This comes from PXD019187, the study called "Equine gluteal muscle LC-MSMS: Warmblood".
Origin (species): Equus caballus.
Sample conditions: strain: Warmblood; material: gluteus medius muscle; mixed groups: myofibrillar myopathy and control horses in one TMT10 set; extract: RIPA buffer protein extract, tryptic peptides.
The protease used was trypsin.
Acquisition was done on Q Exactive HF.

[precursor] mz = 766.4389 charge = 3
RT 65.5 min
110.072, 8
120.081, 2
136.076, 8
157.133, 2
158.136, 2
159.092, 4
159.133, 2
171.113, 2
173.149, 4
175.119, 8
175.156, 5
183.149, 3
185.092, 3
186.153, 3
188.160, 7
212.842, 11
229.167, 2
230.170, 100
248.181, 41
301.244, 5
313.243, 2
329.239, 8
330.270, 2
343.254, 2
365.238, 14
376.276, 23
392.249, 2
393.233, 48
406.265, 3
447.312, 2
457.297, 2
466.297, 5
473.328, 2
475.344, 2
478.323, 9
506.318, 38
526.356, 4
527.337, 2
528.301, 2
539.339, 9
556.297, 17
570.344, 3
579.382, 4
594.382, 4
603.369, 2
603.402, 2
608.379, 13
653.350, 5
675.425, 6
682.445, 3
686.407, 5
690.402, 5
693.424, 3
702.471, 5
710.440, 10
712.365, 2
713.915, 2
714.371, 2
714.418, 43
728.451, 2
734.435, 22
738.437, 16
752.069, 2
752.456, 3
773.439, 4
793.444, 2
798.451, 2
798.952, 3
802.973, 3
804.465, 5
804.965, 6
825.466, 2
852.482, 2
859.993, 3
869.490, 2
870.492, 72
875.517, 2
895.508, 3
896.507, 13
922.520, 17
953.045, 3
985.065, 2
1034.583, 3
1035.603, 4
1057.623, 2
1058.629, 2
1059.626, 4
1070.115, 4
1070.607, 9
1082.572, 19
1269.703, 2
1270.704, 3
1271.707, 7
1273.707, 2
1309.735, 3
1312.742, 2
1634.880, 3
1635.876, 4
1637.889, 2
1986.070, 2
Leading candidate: [+229.1629]-YLPSPAK[+229.1629]PDPSFYK[+229.1629] (prob. 0.99)
Monoisotopic mass: 2296.3076 Da; Precursor mass error: -5.5 ppm; Share of listed intensity explained: 59%; Bonds covered: 10 of 13; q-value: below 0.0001; Source protein: Anion exchange protein (SLC4A1, Q2Z1P9); Position in protein: 364-377; Observed mass: 2296.295 Da; Residues whose order the peaks leave open: P5-K7, P8-D9
Fragment assignments:
| m/z | ion |
|---|---|
| 120.081 | imm(F) |
| 136.076 | imm(Y) |
| 185.092 | internal PS |
| 230.170 | tag ion |
| 365.238 | a1 |
| 376.276 | y1 |
| 393.233 | b1 |
| 478.323 | a2 |
| 506.318 | b2 |
| 526.356 | internal PAK[+229.1629] |
| 539.339 | y2 |
| 570.344 | internal K[+229.1629]PD |
| 603.369 | b3 |
| 608.379 | b7++ |
| 686.407 | y3 |
| 690.402 | b4 |
| 710.440 | internal PSPAK[+229.1629] |
| 714.418 | b9++ |
| 738.437 | internal PAK[+229.1629]PD |
| 773.439 | y4 |
| 804.465 | y10++ |
| 804.965 | y10++ iso1 |
| 852.482 | y5-H2O |
| 870.492 | y5 |
| 896.507 | y12++ |
| 953.045 | y13++ |
| 1082.572 | y7 |